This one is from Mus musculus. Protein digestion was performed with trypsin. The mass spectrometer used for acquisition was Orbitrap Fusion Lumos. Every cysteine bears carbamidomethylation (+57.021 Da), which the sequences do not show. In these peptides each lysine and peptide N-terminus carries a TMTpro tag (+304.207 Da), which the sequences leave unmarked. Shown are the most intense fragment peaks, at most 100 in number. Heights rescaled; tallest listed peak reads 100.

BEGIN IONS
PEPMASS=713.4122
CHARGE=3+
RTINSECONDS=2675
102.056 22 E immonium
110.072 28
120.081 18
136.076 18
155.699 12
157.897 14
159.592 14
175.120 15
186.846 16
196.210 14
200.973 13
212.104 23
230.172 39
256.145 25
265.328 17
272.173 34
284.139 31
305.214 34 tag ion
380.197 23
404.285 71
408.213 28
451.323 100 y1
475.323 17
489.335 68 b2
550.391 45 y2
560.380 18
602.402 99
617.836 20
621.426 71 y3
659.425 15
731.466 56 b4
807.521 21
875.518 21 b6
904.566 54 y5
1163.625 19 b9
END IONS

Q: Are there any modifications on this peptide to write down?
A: No, there is none to report.

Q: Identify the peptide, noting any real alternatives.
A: AILESGSSNAPWAVK (0.99)

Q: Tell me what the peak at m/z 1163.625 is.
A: What appears at m/z 1163.625 is b9, namely the first 9 residues (AILESGSSN), charge 1+.

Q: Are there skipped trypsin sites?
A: No missed cleavages.

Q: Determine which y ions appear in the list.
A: y1, y2, y3 and y5.